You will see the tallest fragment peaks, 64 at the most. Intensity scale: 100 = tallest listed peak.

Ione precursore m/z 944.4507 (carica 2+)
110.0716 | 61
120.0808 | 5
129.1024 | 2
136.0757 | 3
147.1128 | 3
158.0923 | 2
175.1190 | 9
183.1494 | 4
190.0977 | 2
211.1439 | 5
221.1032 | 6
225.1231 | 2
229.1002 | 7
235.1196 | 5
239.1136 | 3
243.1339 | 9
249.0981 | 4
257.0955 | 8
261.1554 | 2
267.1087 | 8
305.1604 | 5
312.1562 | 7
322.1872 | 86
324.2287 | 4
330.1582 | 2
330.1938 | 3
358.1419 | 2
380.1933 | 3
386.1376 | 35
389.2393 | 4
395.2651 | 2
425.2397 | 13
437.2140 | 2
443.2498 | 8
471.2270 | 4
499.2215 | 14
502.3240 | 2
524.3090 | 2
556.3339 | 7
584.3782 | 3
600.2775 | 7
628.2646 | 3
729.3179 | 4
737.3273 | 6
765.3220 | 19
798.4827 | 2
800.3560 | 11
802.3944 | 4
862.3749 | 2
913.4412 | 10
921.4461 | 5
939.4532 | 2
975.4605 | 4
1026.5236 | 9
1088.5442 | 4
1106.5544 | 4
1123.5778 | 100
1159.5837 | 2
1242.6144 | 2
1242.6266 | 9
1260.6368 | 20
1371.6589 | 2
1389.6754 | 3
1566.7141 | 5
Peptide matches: {"C[Pyro-carbamidomethyl]IELEHPLLAEYDFR": 0.75}
Fragment assignments:
110.0716 → immonium H
120.0808 → immonium F
136.0757 → immonium Y
158.0923 → y1-NH3
175.1190 → y1
183.1494 → internal PL-CO
211.1439 → internal PL
225.1231 → internal IE-H2O
229.1002 → a2
235.1196 → internal HP
239.1136 → internal EH-CO
243.1339 → internal IE
249.0981 → internal EH-H2O
257.0955 → b2
267.1087 → internal EH
305.1604 → y2-NH3
322.1872 → y2
324.2287 → internal PLL
358.1419 → a3
380.1933 → internal LEH
386.1376 → b3
395.2651 → internal PLLA
437.2140 → y3
471.2270 → a4
499.2215 → b4
524.3090 → internal PLLAE
600.2775 → y4
628.2646 → b5
729.3179 → y5
737.3273 → a6
765.3220 → b6
800.3560 → y6
862.3749 → b7
913.4412 → y7
975.4605 → b8
1026.5236 → y8
1088.5442 → b9
1106.5544 → y9-NH3
1123.5778 → y9
1159.5837 → b10
1242.6266 → y10-H2O
1260.6368 → y10
1371.6589 → y11-H2O
1389.6754 → y11
1566.7141 → b13

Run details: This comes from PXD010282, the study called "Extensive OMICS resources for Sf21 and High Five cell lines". Species listed for the study: Spodoptera frugiperda and Trichoplusia ni. Experimental condition: strain: Sf21; material: cells; extract: tryptic peptides, high pH reversed-phase prefractionated; method: MaxQuant Andromeda peak list, HCD FTMS. Cleaved with trypsin. Note that fragments of known charge are reported as if singly charged.